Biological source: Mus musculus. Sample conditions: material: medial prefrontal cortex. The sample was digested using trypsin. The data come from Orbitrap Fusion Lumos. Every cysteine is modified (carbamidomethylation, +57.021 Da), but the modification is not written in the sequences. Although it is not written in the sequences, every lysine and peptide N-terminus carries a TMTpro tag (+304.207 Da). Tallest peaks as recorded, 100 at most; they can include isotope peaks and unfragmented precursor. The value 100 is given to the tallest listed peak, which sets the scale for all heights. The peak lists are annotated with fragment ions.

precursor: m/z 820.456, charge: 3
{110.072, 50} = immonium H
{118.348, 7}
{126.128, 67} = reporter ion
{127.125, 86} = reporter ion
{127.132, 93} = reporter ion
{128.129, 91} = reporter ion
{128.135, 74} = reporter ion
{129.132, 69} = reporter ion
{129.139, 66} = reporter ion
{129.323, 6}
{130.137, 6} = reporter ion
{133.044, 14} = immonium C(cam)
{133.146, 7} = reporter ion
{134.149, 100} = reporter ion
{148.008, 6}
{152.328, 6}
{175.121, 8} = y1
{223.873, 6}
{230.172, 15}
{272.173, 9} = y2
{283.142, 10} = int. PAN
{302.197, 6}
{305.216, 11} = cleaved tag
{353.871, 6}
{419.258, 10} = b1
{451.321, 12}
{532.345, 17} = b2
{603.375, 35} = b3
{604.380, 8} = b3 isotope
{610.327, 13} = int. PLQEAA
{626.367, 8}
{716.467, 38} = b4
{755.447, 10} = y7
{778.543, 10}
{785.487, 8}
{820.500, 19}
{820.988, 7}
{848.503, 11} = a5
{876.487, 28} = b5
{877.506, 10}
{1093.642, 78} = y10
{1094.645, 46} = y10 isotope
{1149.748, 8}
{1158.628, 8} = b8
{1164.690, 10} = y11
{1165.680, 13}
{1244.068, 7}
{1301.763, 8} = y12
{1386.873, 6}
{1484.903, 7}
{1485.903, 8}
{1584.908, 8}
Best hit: NLALCPANHAPLQEAAVIPR (0.99)
Mods: only the fixed ones
Molecular formula: C102[13C]7H180N30[15N]2O30S
Matched intensity: 85%
Bond coverage: 11 of 19
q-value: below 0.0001
Protein match: Junction plakoglobin (Jup, Q02257)
Measured neutral mass: 2458.346 Da